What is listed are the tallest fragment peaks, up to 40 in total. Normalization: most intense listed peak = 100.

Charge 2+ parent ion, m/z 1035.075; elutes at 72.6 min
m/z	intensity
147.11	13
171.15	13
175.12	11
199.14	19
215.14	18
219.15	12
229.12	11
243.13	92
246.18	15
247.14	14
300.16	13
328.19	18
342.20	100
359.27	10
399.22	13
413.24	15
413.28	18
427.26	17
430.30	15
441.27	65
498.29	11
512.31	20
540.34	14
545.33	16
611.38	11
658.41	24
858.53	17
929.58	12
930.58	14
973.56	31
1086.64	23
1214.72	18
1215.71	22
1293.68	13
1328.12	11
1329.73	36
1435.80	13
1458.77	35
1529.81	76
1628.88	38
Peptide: IEVVVAEN[Deamidated]QLDTVLDAIVK, 98%
Modified residues: deamidation on N8
Chemical formula: C92H157N21O32
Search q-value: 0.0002
Source protein: Nitrogen regulatory protein PII (glnK, Q0KDM3)
Residues: 61-79
Neutral mass: 2068.135 Da
Order not shown by the fragments: I1-E2, N8-Q9, T12-V13
Explained peaks:
* 147.11 = y1
* 171.15 = internal VV-CO
* 199.14 = internal VV
* 215.14 = a2
* 229.12 = internal EV
* 243.13 = b2
* 246.18 = y2
* 300.16 = internal VAE
* 328.19 = internal EVV
* 342.20 = b3
* 359.27 = y3
* 399.22 = internal VVAE
* 413.24 = internal LDAI
* 413.28 = y4-NH3
* 427.26 = internal EVVV
* 430.30 = y4
* 441.27 = b4
* 540.34 = b5
* 545.33 = y5
* 611.38 = b6
* 658.41 = y6
* 858.53 = y8
* 973.56 = y9
* 1086.64 = y10
* 1329.73 = y12
* 1458.77 = y13
* 1529.81 = y14
* 1628.88 = y15

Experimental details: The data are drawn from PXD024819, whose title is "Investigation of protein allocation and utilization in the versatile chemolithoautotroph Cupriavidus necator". In terms of species, the sample is from Cupriavidus necator H16. The sample: strain: H16 (DSM 428); genome: GCA_000009285.2; material: whole cells; setting: chemostat steady state; medium: minimal medium, ammonium limitation (fructose carbon source); dilution rate: 0.25 per hour. Enzyme: trypsin. Instrument: Q Exactive HF, HCD.